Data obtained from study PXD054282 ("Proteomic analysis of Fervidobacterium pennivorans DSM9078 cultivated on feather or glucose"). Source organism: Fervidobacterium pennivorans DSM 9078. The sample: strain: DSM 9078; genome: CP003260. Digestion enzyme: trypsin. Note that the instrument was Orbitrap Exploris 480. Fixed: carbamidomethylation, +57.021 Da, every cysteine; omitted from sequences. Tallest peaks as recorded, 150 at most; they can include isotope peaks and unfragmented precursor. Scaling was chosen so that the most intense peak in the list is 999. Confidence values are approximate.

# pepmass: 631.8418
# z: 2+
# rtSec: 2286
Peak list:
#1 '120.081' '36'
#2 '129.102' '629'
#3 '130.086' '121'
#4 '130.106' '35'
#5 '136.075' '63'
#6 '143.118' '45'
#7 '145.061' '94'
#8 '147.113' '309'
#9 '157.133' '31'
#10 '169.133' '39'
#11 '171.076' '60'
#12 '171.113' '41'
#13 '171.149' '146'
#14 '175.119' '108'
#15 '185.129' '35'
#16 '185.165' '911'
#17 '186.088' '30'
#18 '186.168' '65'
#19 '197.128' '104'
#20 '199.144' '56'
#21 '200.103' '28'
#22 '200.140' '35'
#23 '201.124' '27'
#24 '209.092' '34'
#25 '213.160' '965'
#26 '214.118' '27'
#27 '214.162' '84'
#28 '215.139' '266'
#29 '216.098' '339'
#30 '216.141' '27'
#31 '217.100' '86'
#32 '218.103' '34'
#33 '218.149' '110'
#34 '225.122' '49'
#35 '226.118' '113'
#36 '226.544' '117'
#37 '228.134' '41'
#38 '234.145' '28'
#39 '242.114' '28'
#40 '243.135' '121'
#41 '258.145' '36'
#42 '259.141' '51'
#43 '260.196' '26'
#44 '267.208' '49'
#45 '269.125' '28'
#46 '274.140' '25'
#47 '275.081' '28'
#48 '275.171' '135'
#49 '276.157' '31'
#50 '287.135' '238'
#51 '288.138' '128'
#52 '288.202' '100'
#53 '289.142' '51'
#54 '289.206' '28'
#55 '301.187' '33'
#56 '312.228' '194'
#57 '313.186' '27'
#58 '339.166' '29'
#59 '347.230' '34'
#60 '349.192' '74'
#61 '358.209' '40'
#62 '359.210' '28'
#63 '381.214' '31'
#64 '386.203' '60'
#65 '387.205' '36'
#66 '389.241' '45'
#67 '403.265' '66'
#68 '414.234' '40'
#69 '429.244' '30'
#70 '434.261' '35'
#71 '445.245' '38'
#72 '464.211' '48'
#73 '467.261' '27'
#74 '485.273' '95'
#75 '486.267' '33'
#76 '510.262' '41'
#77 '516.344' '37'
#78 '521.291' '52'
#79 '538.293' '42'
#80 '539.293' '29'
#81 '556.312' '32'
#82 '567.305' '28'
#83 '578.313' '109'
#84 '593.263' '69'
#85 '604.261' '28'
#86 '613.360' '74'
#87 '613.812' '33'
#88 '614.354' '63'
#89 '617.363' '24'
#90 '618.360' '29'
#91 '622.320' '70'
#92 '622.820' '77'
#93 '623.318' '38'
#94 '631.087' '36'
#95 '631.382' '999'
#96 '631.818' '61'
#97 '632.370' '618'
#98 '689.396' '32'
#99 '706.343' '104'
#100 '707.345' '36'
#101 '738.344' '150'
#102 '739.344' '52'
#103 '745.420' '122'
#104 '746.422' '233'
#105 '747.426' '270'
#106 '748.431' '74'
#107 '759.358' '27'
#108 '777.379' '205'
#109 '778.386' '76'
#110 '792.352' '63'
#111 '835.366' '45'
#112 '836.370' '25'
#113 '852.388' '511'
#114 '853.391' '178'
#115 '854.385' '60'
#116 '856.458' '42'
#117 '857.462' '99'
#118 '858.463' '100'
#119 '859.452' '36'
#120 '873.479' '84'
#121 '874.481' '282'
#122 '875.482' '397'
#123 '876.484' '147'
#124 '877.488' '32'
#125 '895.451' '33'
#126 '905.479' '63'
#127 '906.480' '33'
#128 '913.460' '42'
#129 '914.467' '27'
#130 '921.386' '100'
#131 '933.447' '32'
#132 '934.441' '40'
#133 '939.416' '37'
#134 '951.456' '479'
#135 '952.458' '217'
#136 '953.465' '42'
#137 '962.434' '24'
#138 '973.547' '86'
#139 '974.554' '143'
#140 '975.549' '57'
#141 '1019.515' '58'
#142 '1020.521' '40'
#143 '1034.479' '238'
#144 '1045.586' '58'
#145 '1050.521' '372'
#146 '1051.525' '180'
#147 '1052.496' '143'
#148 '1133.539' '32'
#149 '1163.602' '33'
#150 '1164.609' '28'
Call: VLVVNCGSSSIK
Match confidence: high
Chemical formula: C53H95N15O18S | Calculated mass: 1261.6700 Da | Precursor mass error: -0.8 ppm | Bonds covered: 11 of 11 | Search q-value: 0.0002 | Order not fixed by the main ion series: none
Identified fragments: 129.102 is y1-H2O+ | 130.086 is y1-NH3+ | 130.106 is y1-H2O+ isotope | 147.113 is y1+ | 185.165 is a2+ | 186.168 is a2+ isotope | 213.160 is b2+ | 214.162 is b2+ isotope | 260.196 is y2+ | 312.228 is b3+ | 313.186 is int. VVN | 347.230 is y3+ | 434.261 is y4+ | 521.291 is y5+ | 578.313 is y6+ | 738.344 is y7+ | 739.344 is y7+ isotope | 835.366 is y8-NH3+ | 836.370 is y8-NH3+ isotope | 852.388 is y8+ | 853.391 is y8+ isotope | 933.447 is y9-H2O+ | 951.456 is y9+ | 952.458 is y9+ isotope | 953.465 is y9+ 2nd isotope | 1050.521 is y10+ | 1051.525 is y10+ isotope | 1163.602 is y11+ | 1164.609 is y11+ isotope